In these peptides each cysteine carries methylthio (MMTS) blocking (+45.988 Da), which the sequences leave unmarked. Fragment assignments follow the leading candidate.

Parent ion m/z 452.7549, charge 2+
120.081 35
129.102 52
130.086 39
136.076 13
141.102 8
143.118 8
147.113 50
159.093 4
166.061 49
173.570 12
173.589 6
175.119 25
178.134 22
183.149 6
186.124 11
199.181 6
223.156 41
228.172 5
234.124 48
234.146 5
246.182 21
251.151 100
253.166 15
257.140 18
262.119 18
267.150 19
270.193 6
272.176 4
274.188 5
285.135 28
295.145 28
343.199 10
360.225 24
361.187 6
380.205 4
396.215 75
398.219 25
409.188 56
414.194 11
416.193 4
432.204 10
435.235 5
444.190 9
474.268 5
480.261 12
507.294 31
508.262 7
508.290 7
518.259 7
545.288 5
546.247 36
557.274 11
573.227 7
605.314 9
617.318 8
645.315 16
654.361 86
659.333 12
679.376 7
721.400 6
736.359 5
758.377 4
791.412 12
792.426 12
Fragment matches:
120.081	imm(F)
129.102	y(1)-18
130.086	y(1)-17
147.113	y(1)
223.156	a(2)
228.172	y(2)-18
234.124	internal FN-28
246.182	y(2)
251.151	b(2)
257.140	internal HF-28
262.119	internal FN
267.150	internal FF-28
285.135	internal HF
295.145	internal FF
343.199	y(3)-17
360.225	y(3)
361.187	internal FNV
380.205	b(3)-18
396.215	y(6)^2
398.219	b(3)
409.188	internal FFN
432.204	internal HFF
507.294	y(4)
545.288	b(4)
546.247	internal HFFN
654.361	y(5)
659.333	b(5)
Ranking:
- LHFFNVK, probability 99%
Modified residues: none
Chemical formula: C45H65N11O9
Calculated mass: 903.4967 Da
Matched intensity: 71%
Backbone bonds with an ion: 6 of 6
From protein: SEC24 homolog D, COPII coat complex component (Sec24d, Q6NXL1)
Organism: Mus musculus
Neutral mass: 903.495 Da
Termini: one end was not made by the enzyme
Stretches of unproven order: none

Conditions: Sample source (organism): Mus musculus. Sample conditions: material: lacrimal gland; strain: BALB/c; health: healthy control; time: 38 weeks of age; extract: urea lysate, S-Trap tryptic digest. Cleaved with trypsin. Recorded with HCD fragmentation (instrument: Orbitrap Fusion ETD).